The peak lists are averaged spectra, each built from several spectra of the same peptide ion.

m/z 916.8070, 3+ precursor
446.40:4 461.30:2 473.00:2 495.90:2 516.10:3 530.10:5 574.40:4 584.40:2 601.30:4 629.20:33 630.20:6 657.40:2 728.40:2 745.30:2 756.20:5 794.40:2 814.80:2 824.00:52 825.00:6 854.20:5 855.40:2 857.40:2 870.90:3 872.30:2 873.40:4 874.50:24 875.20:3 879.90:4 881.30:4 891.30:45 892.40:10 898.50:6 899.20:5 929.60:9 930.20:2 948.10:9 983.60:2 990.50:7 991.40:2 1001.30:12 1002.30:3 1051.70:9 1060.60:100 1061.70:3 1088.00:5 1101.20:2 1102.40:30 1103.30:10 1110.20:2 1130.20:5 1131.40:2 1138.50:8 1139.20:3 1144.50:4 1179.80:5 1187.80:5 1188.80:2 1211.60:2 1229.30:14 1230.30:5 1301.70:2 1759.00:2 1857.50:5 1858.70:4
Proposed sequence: FIIVGVPGAFTPPC[Carbamidomethyl]SSQVPGYIANEK (prob. 0.99)
PTMs: carbamidomethylation on C14; Elemental formula: C127H194N30O36S; Explained intensity: 77%; Bond coverage: 11 of 25
Identified fragments:
- 530.10: b5
- 601.30: a6
- 629.20: b6
- 630.20: b6 M+1
- 824.00: y15++
- 854.20: b9
- 870.90: b17-H2O++
- 873.40: y8-H2O
- 874.50: y16++
- 879.90: b17++
- 891.30: y8
- 892.40: y8 M+1
- 929.60: b18++
- 948.10: y17++
- 990.50: y9
- 991.40: y9 M+1
- 1001.30: b10
- 1002.30: b10 M+1
- 1051.70: y20-H2O++ or y20-NH3++
- 1060.60: y20++
- 1088.00: b21++
- 1102.40: b11
- 1103.30: b11 M+1
- 1110.20: y21++
- 1138.50: y22++
- 1144.50: b22++
- 1187.80: y23++

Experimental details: The sample under study is from Schizosaccharomyces pombe. Fragmentation mode: CID. MS2 resolution: low (0.5 m/z tolerance).